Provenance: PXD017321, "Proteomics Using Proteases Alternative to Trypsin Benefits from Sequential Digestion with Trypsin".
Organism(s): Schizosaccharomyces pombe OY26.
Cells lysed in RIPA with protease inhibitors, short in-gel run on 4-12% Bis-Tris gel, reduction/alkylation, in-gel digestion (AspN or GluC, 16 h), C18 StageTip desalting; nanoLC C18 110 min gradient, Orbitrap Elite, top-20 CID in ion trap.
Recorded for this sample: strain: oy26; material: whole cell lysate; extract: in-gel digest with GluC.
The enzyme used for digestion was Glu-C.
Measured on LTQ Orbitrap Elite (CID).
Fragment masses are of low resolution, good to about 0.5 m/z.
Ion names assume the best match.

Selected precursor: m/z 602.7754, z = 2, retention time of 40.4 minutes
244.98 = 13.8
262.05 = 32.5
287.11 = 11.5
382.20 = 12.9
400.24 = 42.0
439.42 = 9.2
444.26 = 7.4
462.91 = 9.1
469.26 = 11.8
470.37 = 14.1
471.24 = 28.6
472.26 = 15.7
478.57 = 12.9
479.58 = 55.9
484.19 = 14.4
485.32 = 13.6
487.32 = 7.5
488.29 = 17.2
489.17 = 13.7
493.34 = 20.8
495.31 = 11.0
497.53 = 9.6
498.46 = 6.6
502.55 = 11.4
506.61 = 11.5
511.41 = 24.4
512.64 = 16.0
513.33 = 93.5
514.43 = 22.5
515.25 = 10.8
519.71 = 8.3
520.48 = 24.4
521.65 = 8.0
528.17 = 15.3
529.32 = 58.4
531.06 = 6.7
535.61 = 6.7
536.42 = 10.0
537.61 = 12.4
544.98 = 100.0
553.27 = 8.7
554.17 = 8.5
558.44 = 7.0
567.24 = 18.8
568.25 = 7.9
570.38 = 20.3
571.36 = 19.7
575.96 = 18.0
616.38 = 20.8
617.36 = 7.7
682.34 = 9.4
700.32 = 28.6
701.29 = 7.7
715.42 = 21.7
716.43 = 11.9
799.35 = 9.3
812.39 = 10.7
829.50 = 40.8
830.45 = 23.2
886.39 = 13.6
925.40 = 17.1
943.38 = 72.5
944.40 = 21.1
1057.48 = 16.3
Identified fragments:
262.05,y2 +NE
700.32,y6
799.35,y7 +V
400.24,y7 2+
886.39,y8 +S
531.06,y10 2+ +SS
943.38,b10
1057.48,b11 +N
529.32,b11 2+
682.34,y6-H2O
812.39,b9-H2O
925.40,b10-H2O
944.40,b10 isotope
Suggested sequence: GSSSSVSHTINE
Estimated confidence: 0.99
Mods: none
Theoretical neutral mass: 1203.5368 Da
Mass error: -0.4 ppm
Share of listed intensity explained: 27%
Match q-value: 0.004
Neutral mass: 1203.536 Da
Specificity: one end was not made by the enzyme
Stretches of unproven order: G1-S2, S7-I10